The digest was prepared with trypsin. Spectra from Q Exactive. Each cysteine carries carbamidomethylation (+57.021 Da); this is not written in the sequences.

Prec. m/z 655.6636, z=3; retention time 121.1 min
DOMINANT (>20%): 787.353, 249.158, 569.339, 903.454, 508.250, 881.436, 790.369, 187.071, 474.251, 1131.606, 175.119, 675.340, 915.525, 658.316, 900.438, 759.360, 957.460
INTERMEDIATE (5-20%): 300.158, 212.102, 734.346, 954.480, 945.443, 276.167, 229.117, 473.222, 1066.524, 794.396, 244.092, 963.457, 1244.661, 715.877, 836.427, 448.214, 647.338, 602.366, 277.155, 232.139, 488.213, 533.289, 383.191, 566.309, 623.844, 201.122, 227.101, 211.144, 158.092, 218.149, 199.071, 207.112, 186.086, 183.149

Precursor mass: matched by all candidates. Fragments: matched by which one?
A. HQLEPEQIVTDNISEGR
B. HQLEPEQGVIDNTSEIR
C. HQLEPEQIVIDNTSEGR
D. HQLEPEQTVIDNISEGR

HQLEPEQTVIDNISEGR, candidate D.

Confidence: fairly confident
Fragment ions: 903.45 (y8), 508.25 (b4), 790.37 (y7), 175.12 (y1), 675.34 (y6), 658.32 (y6-NH3), 734.35 (b6), 945.44 (b8-H2O), 473.22 (b8-H2O++), 963.46 (b8), 448.21 (y4), 232.14 (y2), 158.09 (y1-NH3)